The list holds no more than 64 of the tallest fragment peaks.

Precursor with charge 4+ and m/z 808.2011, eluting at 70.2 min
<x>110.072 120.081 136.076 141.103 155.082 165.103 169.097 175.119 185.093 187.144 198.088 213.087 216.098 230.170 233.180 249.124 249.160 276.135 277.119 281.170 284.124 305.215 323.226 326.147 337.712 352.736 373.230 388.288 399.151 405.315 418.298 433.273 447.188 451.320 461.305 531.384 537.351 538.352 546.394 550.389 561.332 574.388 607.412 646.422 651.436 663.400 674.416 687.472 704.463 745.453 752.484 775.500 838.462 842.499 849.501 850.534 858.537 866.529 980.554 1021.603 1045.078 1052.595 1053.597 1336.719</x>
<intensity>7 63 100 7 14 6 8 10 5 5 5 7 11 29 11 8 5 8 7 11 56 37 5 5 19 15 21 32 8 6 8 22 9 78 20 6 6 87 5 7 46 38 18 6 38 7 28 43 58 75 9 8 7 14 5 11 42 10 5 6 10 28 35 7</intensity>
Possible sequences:
1) [TMTpro]-QQLALYTEK[TMTpro]FEEFQNTLSK[TMTpro] (confidence 0.99)
PTMs: a TMTpro tag on the N-terminus, a TMTpro tag on K9 and a TMTpro tag on K19
Chemical formula: C129[13C]21H236N28[15N]6O43
Error: -3.1 ppm
Bond coverage: 14 of 18
Protein's organism: Homo sapiens
Observed mass: 3228.775 Da
Order taken from the database: T7-K9, F10-E11, F13-Q14
Ions assigned:
| m/z | ion |
|---|---|
| 451.320 | y1 +K[TMTpro] |
| 538.352 | y2 +S |
| 651.436 | y3 +L |
| 752.484 | y4 +T |
| 866.529 | y5 +N |
| 433.273 | b1 +[TMTpro]-Q |
| 561.332 | b2 +Q |
| 674.416 | b3 +L |
| 745.453 | b4 +A |
| 858.537 | b5 +L |
| 1021.603 | b6 +Y |
| 842.499 | b9 2+ +TEK[TMTpro] |
| 980.554 | b11 2+ +FE |
| 1045.078 | b12 2+ +E |
| 849.501 | y5-NH3 |
| 646.422 | a3 |
| 198.088 | internal NT-H2O |
| 216.098 | internal NT |
| 249.124 | internal FE-CO |
| 276.135 | internal FQ |
| 277.119 | internal FE |
| 663.400 | internal TEK[TMTpro] |
| 838.462 | internal EK[TMTpro]FE |
| 120.081 | immonium F |
| 136.076 | immonium Y |
| 305.215 | whole tag |

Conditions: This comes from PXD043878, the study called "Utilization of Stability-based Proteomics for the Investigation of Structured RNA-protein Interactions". The sample comes from Homo sapiens. The sample: strain: LNCaP; material: nuclear lysate. Proteolytic enzyme: trypsin. Acquisition details: instrument Orbitrap Exploris 480, fragmentation HCD.